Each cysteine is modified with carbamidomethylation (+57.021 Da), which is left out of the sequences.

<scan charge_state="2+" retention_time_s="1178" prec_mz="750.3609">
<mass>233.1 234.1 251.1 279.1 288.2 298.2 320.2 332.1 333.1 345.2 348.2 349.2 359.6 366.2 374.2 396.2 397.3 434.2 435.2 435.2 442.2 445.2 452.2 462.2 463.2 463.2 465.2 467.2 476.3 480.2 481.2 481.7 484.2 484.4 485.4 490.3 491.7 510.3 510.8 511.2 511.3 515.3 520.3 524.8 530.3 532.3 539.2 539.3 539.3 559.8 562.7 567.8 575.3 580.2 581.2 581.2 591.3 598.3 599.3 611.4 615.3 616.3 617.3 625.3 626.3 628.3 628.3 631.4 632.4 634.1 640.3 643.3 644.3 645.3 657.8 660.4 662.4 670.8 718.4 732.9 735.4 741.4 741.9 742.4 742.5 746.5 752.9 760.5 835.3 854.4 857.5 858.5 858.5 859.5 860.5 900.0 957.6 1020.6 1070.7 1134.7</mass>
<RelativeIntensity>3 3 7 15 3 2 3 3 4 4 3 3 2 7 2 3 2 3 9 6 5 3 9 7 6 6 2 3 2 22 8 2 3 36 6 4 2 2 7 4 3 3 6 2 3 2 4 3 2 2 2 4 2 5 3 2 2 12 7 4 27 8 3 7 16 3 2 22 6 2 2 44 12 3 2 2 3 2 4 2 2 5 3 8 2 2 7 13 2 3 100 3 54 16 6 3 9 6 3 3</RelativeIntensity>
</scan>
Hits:
1) YDSNYPEFPVLR - 0.99
Chemical formula: C70H98N16O21
Monoisotopic mass: 1498.7092 Da
Mass error: -1.3 ppm
Explained intensity: 53%
Backbone bonds with an ion: 8 of 11
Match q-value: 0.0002
Species: Saccharomyces cerevisiae
Observed mass: 1498.707 Da
Peptide ends: one end was not made by the enzyme
Annotation:
- a2, 251.1
- b2, 279.1
- y2, 288.2
- b3-H2O, 348.2
- b3, 366.2
- a4, 452.2
- b4-H2O, 462.2
- b4, 480.2
- b4 iso1, 481.2
- y4, 484.4
- y4 iso1, 485.4
- a5, 615.3
- b5-H2O, 625.3
- b5-NH3, 626.3
- y5, 631.4
- y5 iso1, 632.4
- b5, 643.3
- b5 iso1, 644.3
- y6, 760.5
- y7, 857.5
- y7 iso1, 858.5
- y8, 1020.6
- y9, 1134.7

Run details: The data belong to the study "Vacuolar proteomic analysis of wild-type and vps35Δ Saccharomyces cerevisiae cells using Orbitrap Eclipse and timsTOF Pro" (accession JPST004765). Biological source: Saccharomyces cerevisiae. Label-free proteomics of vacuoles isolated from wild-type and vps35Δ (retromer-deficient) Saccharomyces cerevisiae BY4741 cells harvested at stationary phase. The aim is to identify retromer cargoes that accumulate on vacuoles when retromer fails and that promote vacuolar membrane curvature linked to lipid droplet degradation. Sample conditions: strain: BY4741; material: isolated vacuoles; genotype: wild type; time: stationary phase. The digest was prepared with trypsin. Fragments were measured at unit resolution, so match them within 0.5 m/z.